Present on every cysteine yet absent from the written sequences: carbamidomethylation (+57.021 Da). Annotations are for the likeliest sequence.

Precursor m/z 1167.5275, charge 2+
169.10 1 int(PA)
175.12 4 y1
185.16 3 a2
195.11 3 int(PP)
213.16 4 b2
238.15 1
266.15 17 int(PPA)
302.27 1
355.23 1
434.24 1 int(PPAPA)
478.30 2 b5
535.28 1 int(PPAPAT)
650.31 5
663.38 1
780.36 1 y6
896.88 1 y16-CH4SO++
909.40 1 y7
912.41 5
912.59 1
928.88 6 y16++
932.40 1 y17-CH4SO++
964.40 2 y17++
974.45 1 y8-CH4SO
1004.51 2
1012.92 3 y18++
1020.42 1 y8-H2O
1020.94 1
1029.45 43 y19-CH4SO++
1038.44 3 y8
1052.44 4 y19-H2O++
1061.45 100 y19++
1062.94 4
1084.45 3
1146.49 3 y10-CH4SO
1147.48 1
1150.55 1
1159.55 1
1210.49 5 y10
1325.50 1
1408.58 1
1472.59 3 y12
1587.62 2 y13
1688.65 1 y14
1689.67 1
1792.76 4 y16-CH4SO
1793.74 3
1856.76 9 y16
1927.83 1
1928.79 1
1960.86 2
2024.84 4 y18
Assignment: VLPPAPATDFDGDEEESM[Oxidation]LER (very strong)
Modifications: oxidation on M18
Chemical formula: C99H152N24O39S
Monoisotopic mass: 2333.0369 Da
Intensity explained: 85%
Bond coverage: 12 of 20
Protein match: Heat shock protein 40 (Hsp, D7FQK4)
Position in protein: 372-392
Protein's organism: Ectocarpus siliculosus
Neutral mass: 2333.040 Da

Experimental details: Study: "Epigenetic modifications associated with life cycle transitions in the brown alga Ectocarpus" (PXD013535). Derived from Ectocarpus siliculosus. Sample conditions: strain: Ec32; material: histones from isolated nuclei; extract: acid-extracted histones, SDS-PAGE gel band, protease digest. Digestion protease: trypsin. Data were collected with HCD fragmentation on Q Exactive HF-X.